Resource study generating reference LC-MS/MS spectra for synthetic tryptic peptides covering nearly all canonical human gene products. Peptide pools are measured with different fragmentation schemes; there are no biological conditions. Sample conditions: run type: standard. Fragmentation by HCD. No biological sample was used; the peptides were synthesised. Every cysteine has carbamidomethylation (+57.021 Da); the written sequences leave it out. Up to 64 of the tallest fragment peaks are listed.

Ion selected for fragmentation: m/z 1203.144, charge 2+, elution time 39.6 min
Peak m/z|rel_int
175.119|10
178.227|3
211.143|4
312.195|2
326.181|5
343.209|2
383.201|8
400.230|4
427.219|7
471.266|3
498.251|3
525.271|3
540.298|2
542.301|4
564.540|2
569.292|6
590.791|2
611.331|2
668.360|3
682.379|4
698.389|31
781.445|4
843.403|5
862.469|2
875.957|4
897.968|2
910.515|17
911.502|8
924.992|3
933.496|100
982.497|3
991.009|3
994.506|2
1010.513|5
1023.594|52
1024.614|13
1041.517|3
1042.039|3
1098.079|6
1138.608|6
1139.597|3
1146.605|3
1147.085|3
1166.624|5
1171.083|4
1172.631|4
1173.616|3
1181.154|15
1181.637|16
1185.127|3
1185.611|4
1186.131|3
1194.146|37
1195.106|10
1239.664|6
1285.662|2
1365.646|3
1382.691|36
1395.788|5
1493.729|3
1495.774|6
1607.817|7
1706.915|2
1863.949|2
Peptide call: IPLTDAAVGGDRTDIPSAIAAGPAR, probability 0.99
PTMs: none
Elemental formula: C103H173N31O35
Calculated monoisotopic mass: 2404.2710 Da
Backbone bonds with an ion: 19 of 24
Measured neutral mass: 2404.273 Da
Residues whose order the peaks leave open: G9-D11, P16-A18, P23-A24
Annotation:
m/z 175.119: y1
m/z 343.209: y3
m/z 400.230: y4
m/z 471.266: y5
m/z 542.301: y6
m/z 910.515: y10
m/z 1023.594: y11
m/z 1138.608: y12
m/z 1239.664: y13
m/z 1395.788: y14
m/z 698.389: y14²⁺
m/z 862.469: y18²⁺
m/z 897.968: y19²⁺
m/z 933.496: y20²⁺
m/z 991.009: y21²⁺
m/z 1041.517: y22²⁺
m/z 1098.079: y23²⁺
m/z 1146.605: y24²⁺
m/z 211.143: b2
m/z 540.298: b5
m/z 611.331: b6
m/z 682.379: b7
m/z 781.445: b8
m/z 1010.513: b11
m/z 1166.624: b12
m/z 1382.691: b14
m/z 1495.774: b15
m/z 875.957: b18²⁺
m/z 1863.949: b19
m/z 326.181: y3-NH3
m/z 383.201: y4-NH3
m/z 525.271: y6-NH3
m/z 1607.817: y17-NH3
m/z 1706.915: y18-NH3
m/z 924.992: y20-NH3²⁺
m/z 982.497: y21-NH3²⁺
m/z 1365.646: b14-NH3
m/z 994.506: b21-H2O²⁺
m/z 1194.146: prec-H2O²⁺
m/z 427.219: internal PLTD
m/z 569.292: internal PLTDAA